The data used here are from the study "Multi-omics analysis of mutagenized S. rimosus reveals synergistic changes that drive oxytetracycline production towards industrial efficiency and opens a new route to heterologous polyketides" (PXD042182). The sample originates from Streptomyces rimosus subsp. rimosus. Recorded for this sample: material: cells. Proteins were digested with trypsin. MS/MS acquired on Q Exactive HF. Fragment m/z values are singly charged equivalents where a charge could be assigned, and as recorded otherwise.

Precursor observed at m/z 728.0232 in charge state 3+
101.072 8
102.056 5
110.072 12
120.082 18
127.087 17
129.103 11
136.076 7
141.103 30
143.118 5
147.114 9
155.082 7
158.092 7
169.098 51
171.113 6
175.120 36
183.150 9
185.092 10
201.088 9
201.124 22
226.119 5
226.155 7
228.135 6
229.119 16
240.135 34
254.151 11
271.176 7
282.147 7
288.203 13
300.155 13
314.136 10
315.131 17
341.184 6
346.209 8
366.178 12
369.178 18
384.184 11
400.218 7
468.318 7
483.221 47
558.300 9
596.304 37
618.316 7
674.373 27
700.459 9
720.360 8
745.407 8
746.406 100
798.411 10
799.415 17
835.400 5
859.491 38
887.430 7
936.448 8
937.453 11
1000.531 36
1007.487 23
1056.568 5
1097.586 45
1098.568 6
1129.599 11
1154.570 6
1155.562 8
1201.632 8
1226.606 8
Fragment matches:
m/z 147.114: y1 +K
m/z 674.373: y6
m/z 745.407: y7 +A
m/z 1000.531: y10 +PSA
m/z 1097.586: y11 +P
m/z 226.119: b3 +AGP
m/z 384.184: b5 +SA
m/z 129.103: y1-H2O
m/z 799.415: y8-NH3
m/z 400.218: y8-NH3^2
m/z 366.178: b5-H2O
m/z 101.072: a2
m/z 102.056: Imm-E
Possible sequences:
1. AGPSAPDTTTEGPPSAAPTDLTK - fairly high, 90%
Modified residues: none
Molecular formula: C92H148N24O37
Calculated mass: 2181.0437 Da
Precursor mass error: +1.9 ppm
From protein: Oligopeptide transport ATP-binding protein OppD (oppD2, A0ABY3YZC7)
Residues whose order the peaks leave open: A1-P3, S4-A5, P6-G12, P14-A16, P18-T22